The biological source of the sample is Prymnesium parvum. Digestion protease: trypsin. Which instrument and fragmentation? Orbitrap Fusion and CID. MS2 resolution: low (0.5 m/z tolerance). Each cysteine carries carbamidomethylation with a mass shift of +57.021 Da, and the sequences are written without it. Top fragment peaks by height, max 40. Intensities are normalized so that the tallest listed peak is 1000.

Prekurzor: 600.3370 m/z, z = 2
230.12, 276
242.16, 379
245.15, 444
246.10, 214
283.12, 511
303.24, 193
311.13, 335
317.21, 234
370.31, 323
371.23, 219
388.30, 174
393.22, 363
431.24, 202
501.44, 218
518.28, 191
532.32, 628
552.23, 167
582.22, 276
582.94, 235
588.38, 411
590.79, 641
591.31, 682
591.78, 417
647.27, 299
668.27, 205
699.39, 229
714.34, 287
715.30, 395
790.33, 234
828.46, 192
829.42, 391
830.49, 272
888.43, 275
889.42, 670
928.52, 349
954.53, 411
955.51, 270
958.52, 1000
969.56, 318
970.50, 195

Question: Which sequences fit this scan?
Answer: LQQELSLAAAR [very strong, 99%]

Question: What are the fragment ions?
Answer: 317.21 = y3, 388.30 = y4, 501.44 = y5, 588.38 = y6, 830.49 = y8, 958.52 = y9, 242.16 = b2, 370.31 = b3, 699.39 = b6, 954.53 = b9, 591.31 = parent-H2O^2, 955.51 = b9 iso1

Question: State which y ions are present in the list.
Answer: y3, y4, y5, y6, y8 and y9.

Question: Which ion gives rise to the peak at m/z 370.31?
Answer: m/z 370.31, ion b3, the first 3 residues (LQQ), charge 1+.

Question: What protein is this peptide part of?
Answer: Uncharacterized protein (AB1Y20_016215, A0AB34ICN8), residues 361 to 371.

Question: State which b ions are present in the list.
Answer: b2, b3, b6 and b9.